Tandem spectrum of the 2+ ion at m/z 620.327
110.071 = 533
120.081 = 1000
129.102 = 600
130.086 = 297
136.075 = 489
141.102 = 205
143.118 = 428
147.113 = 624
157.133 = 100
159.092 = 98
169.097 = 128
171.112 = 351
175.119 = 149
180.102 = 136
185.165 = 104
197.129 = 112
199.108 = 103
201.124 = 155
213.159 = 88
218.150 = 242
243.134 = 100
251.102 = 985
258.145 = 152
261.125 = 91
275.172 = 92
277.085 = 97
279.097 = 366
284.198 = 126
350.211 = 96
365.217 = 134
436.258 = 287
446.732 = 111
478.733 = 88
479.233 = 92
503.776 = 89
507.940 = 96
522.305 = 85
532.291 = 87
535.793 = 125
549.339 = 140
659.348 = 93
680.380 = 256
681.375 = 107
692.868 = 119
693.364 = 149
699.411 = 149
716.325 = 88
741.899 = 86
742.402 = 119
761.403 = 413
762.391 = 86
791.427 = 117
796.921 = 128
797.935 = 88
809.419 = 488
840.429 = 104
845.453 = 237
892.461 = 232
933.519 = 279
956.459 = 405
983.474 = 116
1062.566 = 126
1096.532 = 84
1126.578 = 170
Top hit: LGLM[+15.9949]EMIAFAK (0.99)
Formula: C56H94N12O15S2
Calculated monoisotopic mass: 1238.6403 Da
Matched intensity: 46%
Bonds covered: 9 of 10
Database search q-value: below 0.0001
Order not shown by the fragments: L1-G2
What each peak is: 120.081 is Imm-F, 129.102 is y(1)-H2O, 130.086 is y(1)-NH3, 143.118 is a(2), 147.113 is y(1), 171.112 is b(2), 201.124 is y(2)-NH3, 218.150 is y(2), 275.172 is y(5)++, 284.198 is b(3), 365.217 is y(3), 436.258 is y(4), 446.732 is y(8)-CH4SO++, 478.733 is y(8)++, 479.233 is y(8)++ 13C, 549.339 is y(5), 680.380 is y(6), 809.419 is y(7), 892.461 is y(8)-CH4SO, 956.459 is y(8), 1062.566 is y(10)-CH4SO

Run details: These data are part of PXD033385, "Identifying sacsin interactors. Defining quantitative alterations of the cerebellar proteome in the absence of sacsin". The study's record names Homo sapiens and Mus musculus. Sample details: strain: C57BL/6; material: cerebellum; genotype: Sacs knockout; extract: whole tissue lysate (8 M urea); method: Orbitrap Exploris 480. The peptides result from digestion with trypsin. Fragmentation used: HCD.